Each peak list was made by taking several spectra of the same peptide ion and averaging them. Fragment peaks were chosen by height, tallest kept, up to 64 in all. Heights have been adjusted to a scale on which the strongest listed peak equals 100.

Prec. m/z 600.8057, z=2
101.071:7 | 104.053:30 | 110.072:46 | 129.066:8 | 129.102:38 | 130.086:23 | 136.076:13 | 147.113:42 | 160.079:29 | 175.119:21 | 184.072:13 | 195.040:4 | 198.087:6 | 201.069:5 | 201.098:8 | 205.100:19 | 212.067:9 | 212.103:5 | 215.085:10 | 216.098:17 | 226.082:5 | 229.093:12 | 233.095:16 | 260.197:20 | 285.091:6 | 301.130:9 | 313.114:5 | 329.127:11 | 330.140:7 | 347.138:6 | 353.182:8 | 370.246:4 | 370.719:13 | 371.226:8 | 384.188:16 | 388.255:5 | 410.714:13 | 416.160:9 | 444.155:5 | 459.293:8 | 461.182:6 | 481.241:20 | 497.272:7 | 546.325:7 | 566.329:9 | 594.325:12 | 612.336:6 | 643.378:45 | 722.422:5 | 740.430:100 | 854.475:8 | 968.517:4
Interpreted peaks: 147.113 y1, 260.197 y2, 388.255 y3, 459.293 y4, 546.325 y5, 643.378 y6, 740.430 y7, 370.719 y7++, 854.475 y8, 968.517 y9, 233.095 b2, 347.138 b3, 461.182 b4, 129.102 y1-H2O, 130.086 y1-NH3, 370.246 y3-H2O, 371.226 y3-NH3, 722.422 y7-H2O, 215.085 b2-H2O, 329.127 b3-H2O, 444.155 b4-NH3, 205.100 a2, 198.087 internal TN-H2O, 201.098 internal NN-CO, 212.103 internal NP, 216.098 internal TN, 229.093 internal NN, 330.140 internal TNN, 353.182 internal PPSA, 384.188 internal PSAQ, 481.241 internal PPSAQ, 497.272 internal PSAQI, 594.325 internal PPSAQI, 101.071 imm(Q), 104.053 imm(M)
Top hit: MTNNPPSAQIK, probability 0.99
Formula: C50H85N15O17S
Calculated monoisotopic mass: 1199.5969 Da
Intensity explained: 73%
Cleavages seen: 9 of 10
From protein: Aldehyde dehydrogenase B (aldB, P37685)
Stretches of unproven order: M1-T2

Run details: This one is from Escherichia coli. Which fragmentation method? HCD.